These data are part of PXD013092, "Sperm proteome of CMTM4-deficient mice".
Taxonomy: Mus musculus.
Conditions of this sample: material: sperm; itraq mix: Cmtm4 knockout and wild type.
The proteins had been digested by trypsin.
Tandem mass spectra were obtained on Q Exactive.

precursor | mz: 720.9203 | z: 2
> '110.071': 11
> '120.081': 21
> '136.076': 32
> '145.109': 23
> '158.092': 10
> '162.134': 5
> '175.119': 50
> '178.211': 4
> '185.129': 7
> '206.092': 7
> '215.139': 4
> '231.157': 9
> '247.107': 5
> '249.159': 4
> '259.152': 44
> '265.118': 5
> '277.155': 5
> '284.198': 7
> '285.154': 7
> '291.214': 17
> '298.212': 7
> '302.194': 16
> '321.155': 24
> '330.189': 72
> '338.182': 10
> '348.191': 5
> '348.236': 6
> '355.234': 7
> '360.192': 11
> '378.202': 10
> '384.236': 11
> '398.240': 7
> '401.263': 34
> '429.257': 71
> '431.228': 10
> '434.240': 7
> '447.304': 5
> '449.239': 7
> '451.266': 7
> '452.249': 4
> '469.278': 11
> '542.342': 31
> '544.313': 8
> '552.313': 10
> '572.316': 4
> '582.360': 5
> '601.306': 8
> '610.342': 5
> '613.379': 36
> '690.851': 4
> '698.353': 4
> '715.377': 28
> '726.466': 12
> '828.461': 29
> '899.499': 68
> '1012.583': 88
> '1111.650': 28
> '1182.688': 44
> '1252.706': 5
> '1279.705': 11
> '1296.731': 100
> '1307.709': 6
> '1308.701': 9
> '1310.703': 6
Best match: (itraq4)-NAVLAIYTIYR, 99%
Elemental formula: C65[13C]3H109N16[15N]O17; Monoisotopic mass: 1439.8258 Da; Cleavages seen: 10 of 10; Neutral mass: 1439.826 Da; Residues the ladder does not order: none
Annotation: immonium Y = 136.076 | whole tag = 145.109 | y1-NH3 = 158.092 | y1 = 175.119 | int(LA) = 185.129 | int(TI) = 215.139 | a1 = 231.157 | int(YT-H2O) = 247.107 | int(IY-CO) = 249.159 | b1 = 259.152 | int(YT) = 265.118 | int(IY) = 277.155 | int(AVL) = 284.198 | int(LAI) = 298.212 | a2 = 302.194 | y2-NH3 = 321.155 | b2 = 330.189 | y2 = 338.182 | int(AIY) = 348.191 | int(AVLA) = 355.234 | int(IYT-H2O) = 360.192 | int(IYT) = 378.202 | a3 = 401.263 | b3 = 429.257 | y3-NH3 = 434.240 | int(AIYT) = 449.239 | y3 = 451.266 | b4 = 542.342 | y4 = 552.313 | b5 = 613.379 | y5-NH3 = 698.353 | y5 = 715.377 | b6 = 726.466 | y6 = 828.461 | y7 = 899.499 | y8 = 1012.583 | y9 = 1111.650 | y10 = 1182.688